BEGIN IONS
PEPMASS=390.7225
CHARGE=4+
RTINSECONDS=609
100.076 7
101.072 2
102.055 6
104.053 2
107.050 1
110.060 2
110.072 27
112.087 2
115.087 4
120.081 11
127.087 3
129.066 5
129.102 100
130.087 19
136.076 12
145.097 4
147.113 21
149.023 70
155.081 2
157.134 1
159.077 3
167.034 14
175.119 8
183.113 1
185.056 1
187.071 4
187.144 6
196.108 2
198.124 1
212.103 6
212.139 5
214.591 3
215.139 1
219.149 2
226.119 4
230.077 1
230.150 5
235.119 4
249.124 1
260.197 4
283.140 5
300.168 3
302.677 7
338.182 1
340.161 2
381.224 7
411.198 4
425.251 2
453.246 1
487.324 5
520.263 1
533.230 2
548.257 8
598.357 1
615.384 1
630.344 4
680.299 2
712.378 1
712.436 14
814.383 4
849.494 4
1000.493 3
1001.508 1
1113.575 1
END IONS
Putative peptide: ATKPNAQHPQGGLIK
ID confidence: secure
Mods: none | Elemental formula: C68H114N22O20 | Calculated monoisotopic mass: 1558.8580 Da | Error: +1.9 ppm | Matched intensity: 51% | Cleavages seen: 8 of 14 | Observed mass: 1558.861 Da | Order not fixed by the main ion series: A1-K3, P4-Q7
Peak assignments: 147.113 [y1], 260.197 [y2], 187.144 [y3^2+], 487.324 [y5], 615.384 [y6], 712.436 [y7], 849.494 [y8], 425.251 [y8^2+], 630.344 [y12^2+], 129.102 [y1-H2O], 130.087 [y1-NH3], 598.357 [y6-NH3], 155.081 [b2-H2O], 145.097 [a2], 283.140 [internal PNA], 340.161 [internal PQGG], 411.198 [internal PNAQ], 453.246 [internal PQGGL], 548.257 [internal PNAQH], 101.072 [immonium Q], 110.072 [immonium H]

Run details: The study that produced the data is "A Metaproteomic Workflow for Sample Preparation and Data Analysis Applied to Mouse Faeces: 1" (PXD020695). Conditions of this sample: organism: mouse gut metagenome; material: faeces. Proteolysis was carried out with trypsin. Peptides were fragmented with HCD and the spectra were recorded on Q Exactive HF.